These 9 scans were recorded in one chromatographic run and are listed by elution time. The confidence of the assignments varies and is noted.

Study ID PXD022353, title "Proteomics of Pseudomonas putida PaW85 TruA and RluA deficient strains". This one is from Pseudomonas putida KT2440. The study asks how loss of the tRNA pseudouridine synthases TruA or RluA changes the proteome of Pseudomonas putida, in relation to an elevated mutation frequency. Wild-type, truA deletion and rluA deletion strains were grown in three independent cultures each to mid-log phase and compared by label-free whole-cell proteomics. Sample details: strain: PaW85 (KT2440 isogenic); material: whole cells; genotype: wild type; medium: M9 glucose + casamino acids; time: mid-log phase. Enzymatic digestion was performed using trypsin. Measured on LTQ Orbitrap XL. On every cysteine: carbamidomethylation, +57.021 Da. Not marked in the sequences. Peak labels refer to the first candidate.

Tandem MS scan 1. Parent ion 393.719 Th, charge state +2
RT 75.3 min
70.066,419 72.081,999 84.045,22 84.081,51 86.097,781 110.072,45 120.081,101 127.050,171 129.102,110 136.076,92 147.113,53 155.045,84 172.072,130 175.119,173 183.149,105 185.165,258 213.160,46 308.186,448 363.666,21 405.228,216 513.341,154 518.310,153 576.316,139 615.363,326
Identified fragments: [(70.066, "imm. P"), (72.081, "imm. V"), (86.097, "imm. L/I"), (155.045, "b2-NH3"), (172.072, "b2"), (175.119, "y1"), (308.186, "y5^2"), (405.228, "y3"), (518.310, "y4"), (615.363, "y5")]
Shortlist:
1. GNPLMVR, probability 0.98
Modifications: none
Explained intensity: 73%

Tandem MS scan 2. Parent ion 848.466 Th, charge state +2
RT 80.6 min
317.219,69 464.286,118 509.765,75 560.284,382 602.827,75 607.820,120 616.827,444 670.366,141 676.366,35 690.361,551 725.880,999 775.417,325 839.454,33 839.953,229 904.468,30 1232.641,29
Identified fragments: [(317.219, "y3"), (464.286, "y4"), (509.765, "b9^2"), (560.284, "b10^2"), (607.820, "b11-H2O^2"), (616.827, "b11^2"), (670.366, "b6"), (690.361, "b12^2"), (725.880, "b13^2"), (775.417, "b14^2"), (839.454, "precursor-H2O^2"), (839.953, "precursor-NH3^2"), (904.468, "b8"), (1232.641, "b11")]
Shortlist:
1. RQAVTNPHNTLFAVK, probability 0.99
Modifications: none
Explained intensity: 97%

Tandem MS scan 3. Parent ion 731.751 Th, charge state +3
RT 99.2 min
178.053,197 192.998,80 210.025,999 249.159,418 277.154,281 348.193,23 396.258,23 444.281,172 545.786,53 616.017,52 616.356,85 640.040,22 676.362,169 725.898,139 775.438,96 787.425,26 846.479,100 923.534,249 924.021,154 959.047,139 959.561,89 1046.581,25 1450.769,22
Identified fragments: [(249.159, "a2"), (277.154, "b2"), (348.193, "b3"), (396.258, "internal-PGKL"), (676.362, "y6"), (725.898, "y14^2"), (775.438, "y7"), (846.479, "y8"), (923.534, "y18^2"), (959.047, "y19^2"), (959.561, "y9"), (1046.581, "y10")]
Shortlist:
1. YIAPGKLPVHASLAVGAVHHR, probability 0.90
Modifications: none
Explained intensity: 49%

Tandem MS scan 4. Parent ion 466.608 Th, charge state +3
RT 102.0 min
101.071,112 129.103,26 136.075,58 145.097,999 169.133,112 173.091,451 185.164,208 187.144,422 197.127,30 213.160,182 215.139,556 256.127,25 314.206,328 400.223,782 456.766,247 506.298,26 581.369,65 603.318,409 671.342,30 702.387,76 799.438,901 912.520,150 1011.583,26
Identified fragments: [(129.103, "y1-H2O"), (145.097, "a2"), (169.133, "internal-PV-CO"), (173.091, "b2"), (185.164, "internal-LV-CO"), (187.144, "internal-TL-CO"), (197.127, "internal-PV"), (213.160, "internal-LV"), (215.139, "internal-TL"), (256.127, "b3-H2O"), (314.206, "internal-TLV"), (400.223, "y7^2"), (456.766, "y8^2"), (506.298, "y9^2"), (581.369, "b6-H2O"), (603.318, "y5"), (702.387, "y6"), (799.438, "y7"), (912.520, "y8"), (1011.583, "y9")]
Shortlist:
1. TATLVLPVGENRK, probability 0.50
2. TATLVIPVGENRK, probability 0.50

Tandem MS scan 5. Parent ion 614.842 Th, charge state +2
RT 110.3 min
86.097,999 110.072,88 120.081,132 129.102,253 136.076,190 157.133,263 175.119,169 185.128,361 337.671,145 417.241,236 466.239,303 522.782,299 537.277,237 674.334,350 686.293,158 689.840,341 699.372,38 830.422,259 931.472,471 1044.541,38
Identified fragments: [(86.097, "imm. L/I"), (110.072, "imm. H"), (120.081, "imm. F"), (157.133, "a2"), (175.119, "y1"), (185.128, "b2"), (337.671, "y6^2"), (466.239, "y9^2"), (522.782, "y10^2"), (537.277, "y5"), (674.334, "y6"), (830.422, "y8"), (931.472, "y9")]
Shortlist:
1. ALITGVHGFTGR, probability 0.99
Modifications: none
Explained intensity: 76%

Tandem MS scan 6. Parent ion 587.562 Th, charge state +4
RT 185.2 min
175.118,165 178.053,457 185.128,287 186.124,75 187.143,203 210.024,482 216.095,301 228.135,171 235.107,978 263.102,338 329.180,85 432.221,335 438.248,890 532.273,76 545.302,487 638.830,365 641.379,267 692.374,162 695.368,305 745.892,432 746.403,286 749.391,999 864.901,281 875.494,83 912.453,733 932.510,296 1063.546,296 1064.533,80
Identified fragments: [(185.128, "b2"), (329.180, "y3-NH3"), (532.273, "y9^2"), (638.830, "y11^2"), (695.368, "y12^2"), (745.892, "y13^2"), (932.510, "y8"), (1063.546, "y9")]
Shortlist:
1. LASQLTGWTLNVMTEKDIQAK, probability 0.90
Modifications: none
Explained intensity: 22%

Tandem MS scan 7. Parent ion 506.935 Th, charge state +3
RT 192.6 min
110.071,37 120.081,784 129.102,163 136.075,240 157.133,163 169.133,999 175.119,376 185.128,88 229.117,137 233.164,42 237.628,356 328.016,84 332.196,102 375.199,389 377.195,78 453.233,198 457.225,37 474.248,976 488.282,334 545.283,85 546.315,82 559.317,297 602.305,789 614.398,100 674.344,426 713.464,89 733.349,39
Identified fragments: [(120.081, "imm. F"), (157.133, "a2"), (175.119, "y1"), (185.128, "b2"), (229.117, "y4-NH3^2"), (237.628, "y4^2"), (332.196, "b3"), (377.195, "y3"), (457.225, "y4-NH3"), (474.248, "y4"), (545.283, "y5"), (602.305, "y6"), (733.349, "y7")]
Shortlist:
1. IAFIGLGNMGAPMAR, probability 0.99
Modifications: none
Explained intensity: 54%

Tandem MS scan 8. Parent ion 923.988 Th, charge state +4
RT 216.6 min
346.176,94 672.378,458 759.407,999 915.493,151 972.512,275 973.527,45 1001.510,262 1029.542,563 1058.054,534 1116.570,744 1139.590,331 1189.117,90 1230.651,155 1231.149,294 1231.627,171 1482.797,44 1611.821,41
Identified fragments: [(672.378, "y7"), (759.407, "y8"), (915.493, "y10"), (972.512, "y11"), (1001.510, "b17^2"), (1029.542, "y12"), (1058.054, "b18^2"), (1116.570, "y13"), (1139.590, "b19^2"), (1189.117, "b20^2"), (1230.651, "b21-H2O^2"), (1231.149, "b21-NH3^2"), (1482.797, "b13"), (1611.821, "b14")]
Shortlist:
1. MVVRQPLELTESVEKFDIYVTVSGGGVSGQAGAIR, probability 0.90
Modifications: none
Explained intensity: 94%

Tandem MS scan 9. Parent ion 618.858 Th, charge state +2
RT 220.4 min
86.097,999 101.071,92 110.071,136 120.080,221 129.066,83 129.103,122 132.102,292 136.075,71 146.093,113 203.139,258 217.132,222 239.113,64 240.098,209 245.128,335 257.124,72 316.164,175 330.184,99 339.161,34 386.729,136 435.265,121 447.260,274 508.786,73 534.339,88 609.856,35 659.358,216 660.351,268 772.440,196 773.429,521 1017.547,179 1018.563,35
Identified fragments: [(86.097, "imm. L/I"), (101.071, "a1"), (110.071, "imm. H"), (120.080, "imm. F"), (132.102, "y1"), (203.139, "y2"), (217.132, "internal-PF-CO"), (239.113, "b2-H2O"), (240.098, "b2-NH3"), (245.128, "internal-PF"), (257.124, "b2"), (316.164, "internal-PFA"), (330.184, "b6-H2O^2"), (339.161, "b3-NH3"), (386.729, "b7-H2O^2"), (447.260, "y4"), (508.786, "b9-H2O^2"), (609.856, "precursor-H2O^2"), (659.358, "b6-H2O"), (660.351, "b6-NH3"), (772.440, "b7-H2O"), (773.429, "b7-NH3"), (1017.547, "b9-NH3")]
Shortlist:
1. QQVALHLPFAL, probability 0.90
Modifications: none
Explained intensity: 89%